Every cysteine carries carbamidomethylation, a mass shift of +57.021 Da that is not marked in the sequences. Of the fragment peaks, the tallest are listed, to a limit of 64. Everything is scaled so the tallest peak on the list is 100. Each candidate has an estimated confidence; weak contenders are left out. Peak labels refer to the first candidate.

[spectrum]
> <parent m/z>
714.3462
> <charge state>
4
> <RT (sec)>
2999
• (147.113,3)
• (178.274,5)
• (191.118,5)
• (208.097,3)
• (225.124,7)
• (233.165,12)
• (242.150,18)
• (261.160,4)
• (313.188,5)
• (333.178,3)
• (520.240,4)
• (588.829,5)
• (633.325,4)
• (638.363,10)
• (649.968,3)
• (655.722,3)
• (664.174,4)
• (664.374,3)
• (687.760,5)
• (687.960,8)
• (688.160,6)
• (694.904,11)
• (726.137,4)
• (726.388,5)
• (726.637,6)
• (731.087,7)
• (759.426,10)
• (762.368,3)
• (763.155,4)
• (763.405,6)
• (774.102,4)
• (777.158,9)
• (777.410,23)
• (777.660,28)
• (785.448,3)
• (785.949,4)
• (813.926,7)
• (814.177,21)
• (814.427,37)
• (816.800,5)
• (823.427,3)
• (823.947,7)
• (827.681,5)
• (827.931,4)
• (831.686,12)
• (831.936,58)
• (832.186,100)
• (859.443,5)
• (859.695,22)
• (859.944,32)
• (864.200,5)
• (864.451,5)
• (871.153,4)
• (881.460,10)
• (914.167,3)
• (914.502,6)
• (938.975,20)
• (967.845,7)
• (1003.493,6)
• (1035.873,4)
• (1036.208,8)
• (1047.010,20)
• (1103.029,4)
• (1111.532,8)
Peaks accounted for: 1047.010 = y17++ | 938.975 = y15++ | 233.165 = a2+ | 694.904 = y11++ | 759.426 = y12++ | 881.460 = y14++ | 638.363 = y10++ | 1111.532 = y18++ | 823.947 = y13++ | 1003.493 = y16++ | 588.829 = y9++ | 1103.029 = y18-NH3++ | 261.160 = b2+ | 633.325 = b6+ | 520.240 = b5+ | 147.113 = y1+ | 762.368 = b7+
Candidate sequences:
* FLGSDLESEDDEELVEAFLRRQEK	0.99
Formula: C123H192N32O46 | Monoisotopic mass: 2853.3668 Da | Mass error: -3.9 ppm | Intensity explained: 21% | Source protein: Coiled-coil domain-containing protein 8 (CCDC8, Q9H0W5) | Position in protein: 139-162 | Organism: Homo sapiens | Neutral mass: 2853.356 Da

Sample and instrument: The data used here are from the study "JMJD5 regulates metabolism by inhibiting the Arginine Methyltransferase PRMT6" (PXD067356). The study covers Homo sapiens and Mus musculus. Conditions of this sample: genotype: JMJD5 catalytically dead mutant. The proteins were cleaved with trypsin. Note that the data were acquired on Orbitrap Fusion Lumos with HCD fragmentation.